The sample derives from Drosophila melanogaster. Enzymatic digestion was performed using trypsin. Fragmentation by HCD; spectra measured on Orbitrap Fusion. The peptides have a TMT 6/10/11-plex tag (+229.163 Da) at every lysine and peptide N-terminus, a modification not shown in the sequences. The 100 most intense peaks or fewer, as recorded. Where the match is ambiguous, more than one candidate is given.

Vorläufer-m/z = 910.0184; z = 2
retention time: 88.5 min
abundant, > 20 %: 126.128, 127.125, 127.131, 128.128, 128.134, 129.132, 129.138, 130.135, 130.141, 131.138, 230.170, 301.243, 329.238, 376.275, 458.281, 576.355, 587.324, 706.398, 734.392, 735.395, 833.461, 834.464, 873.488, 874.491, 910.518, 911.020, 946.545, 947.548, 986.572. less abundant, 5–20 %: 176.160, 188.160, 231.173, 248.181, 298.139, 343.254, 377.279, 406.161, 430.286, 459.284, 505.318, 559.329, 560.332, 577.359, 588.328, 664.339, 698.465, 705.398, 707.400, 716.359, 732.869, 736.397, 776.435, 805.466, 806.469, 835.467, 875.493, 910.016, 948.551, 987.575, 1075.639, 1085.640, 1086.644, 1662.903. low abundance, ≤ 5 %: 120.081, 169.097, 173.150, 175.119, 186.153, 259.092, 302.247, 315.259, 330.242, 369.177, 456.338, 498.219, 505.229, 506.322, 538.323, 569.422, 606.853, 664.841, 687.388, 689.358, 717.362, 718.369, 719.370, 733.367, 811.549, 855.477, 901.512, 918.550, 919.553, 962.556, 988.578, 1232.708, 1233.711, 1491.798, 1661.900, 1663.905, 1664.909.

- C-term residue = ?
  Lysine (K)

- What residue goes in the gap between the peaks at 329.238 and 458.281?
  A gap of 129.043 fits glutamate (E), residue mass 129.043.

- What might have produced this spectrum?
  VEEFVLPAEAEK
Reliability: very strong

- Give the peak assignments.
  120.08 (immonium F) | 126.13 (reporter ion) | 127.13 (reporter ion) | 127.13 (reporter ion) | 128.13 (reporter ion) | 128.13 (reporter ion) | 129.13 (reporter ion) | 129.14 (reporter ion) | 130.14 (reporter ion) | 130.14 (reporter ion) | 131.14 (reporter ion) | 169.10 (PA internal) | 230.17 (whole tag) | 231.17 (whole tag isotope) | 259.09 (EE internal) | 298.14 (PAE internal) | 301.24 (a1) | 302.25 (a1 isotope) | 329.24 (b1) | 330.24 (b1 isotope) | 369.18 (PAEA internal) | 376.28 (y1) | 377.28 (y1 isotope) | 406.16 (EEF internal) | 430.29 (a2) | 458.28 (b2) | 459.28 (b2 isotope) | 498.22 (PAEAE internal) | 505.23 (EEFV internal) | 505.32 (y2) | 506.32 (y2 isotope) | 559.33 (a3) | 560.33 (a3 isotope) | 576.36 (y3) | 577.36 (y3 isotope) | 587.32 (b3) | 588.33 (b3 isotope) | 687.39 (y4-H2O) | 705.40 (y4) | 706.40 (a4) | 707.40 (a4 isotope) | 734.39 (b4) | 735.40 (b4 isotope) | 736.40 (b4 2nd isotope) | 776.44 (y5) | 805.47 (a5) | 806.47 (a5 isotope) | 833.46 (b5) | 834.46 (b5 isotope) | 835.47 (b5 2nd isotope) | 855.48 (y6-H2O) | 873.49 (y6) | 874.49 (y6 isotope) | 875.49 (y6 2nd isotope) | 910.02 (precursor++) | 910.52 (precursor++ isotope) | 911.02 (precursor++ 2nd isotope) | 918.55 (a6) | 919.55 (a6 isotope) | 946.55 (b6) | 947.55 (b6 isotope) | 948.55 (b6 2nd isotope) | 986.57 (y7) | 987.58 (y7 isotope) | 988.58 (y7 2nd isotope) | 1085.64 (y8) | 1086.64 (y8 isotope) | 1232.71 (y9) | 1233.71 (y9 isotope)

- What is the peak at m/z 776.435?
  The ion y5 accounts for m/z 776.435: the last 5 residues (AEAEK), charge 1+.